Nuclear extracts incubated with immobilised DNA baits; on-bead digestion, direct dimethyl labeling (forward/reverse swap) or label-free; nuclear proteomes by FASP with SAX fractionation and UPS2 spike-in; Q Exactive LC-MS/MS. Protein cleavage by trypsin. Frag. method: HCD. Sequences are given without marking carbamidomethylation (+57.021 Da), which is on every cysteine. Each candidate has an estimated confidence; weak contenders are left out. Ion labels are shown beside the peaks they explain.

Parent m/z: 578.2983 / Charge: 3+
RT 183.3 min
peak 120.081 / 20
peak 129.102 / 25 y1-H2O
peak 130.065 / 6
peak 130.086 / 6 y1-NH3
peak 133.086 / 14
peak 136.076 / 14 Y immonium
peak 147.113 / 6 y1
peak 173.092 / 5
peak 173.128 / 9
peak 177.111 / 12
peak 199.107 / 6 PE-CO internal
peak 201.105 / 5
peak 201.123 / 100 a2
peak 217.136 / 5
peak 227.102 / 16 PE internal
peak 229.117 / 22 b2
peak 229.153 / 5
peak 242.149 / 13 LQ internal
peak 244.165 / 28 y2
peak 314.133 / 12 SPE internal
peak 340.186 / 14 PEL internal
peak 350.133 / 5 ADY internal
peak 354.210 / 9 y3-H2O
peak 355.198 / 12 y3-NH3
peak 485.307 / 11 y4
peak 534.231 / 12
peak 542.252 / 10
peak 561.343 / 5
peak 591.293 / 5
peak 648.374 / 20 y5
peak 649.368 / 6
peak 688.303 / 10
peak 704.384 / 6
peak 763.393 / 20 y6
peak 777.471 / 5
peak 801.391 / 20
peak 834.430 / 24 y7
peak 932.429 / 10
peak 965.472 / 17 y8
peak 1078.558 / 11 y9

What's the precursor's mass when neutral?
1731.873 Da, from (m/z − 1.00728) × 3.

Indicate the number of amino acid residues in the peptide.
Its length is 15 residues.

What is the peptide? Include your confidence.
  DIISPELMADYLQPK (prob. 99%)

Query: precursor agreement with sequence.
Computed m/z 578.2991, giving -1.3 ppm error.

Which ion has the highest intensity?
Ion a2 is the peak at m/z 201.123: the first 2 residues (DI), charge 1+, minus CO.